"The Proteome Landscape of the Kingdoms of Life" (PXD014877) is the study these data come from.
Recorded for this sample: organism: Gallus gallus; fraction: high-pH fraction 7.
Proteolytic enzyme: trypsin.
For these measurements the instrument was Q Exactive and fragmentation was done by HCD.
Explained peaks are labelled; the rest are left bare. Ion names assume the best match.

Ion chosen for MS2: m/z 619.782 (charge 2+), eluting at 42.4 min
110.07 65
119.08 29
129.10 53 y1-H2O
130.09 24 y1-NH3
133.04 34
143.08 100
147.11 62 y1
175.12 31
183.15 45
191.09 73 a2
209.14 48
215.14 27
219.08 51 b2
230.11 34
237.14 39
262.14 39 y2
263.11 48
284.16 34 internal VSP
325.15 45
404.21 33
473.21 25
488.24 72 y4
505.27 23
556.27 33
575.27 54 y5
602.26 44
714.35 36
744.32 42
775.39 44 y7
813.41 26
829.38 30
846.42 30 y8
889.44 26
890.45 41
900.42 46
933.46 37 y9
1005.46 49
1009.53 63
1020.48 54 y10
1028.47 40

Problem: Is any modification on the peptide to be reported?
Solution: No, nothing to report.

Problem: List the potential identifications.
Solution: SMSSATVSPEDK
Certainty: firm

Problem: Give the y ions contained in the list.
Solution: y1, y2, y4, y5, y7, y8, y9 and y10.

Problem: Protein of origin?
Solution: Phosphatidylinositol 4-phosphate 3-kinase C2 domain-containing subunit alpha (PIK3C2A, A0A8V0ZLS9, Gallus gallus), residues 678 to 689.

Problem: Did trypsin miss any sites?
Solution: Missed cleavages: none.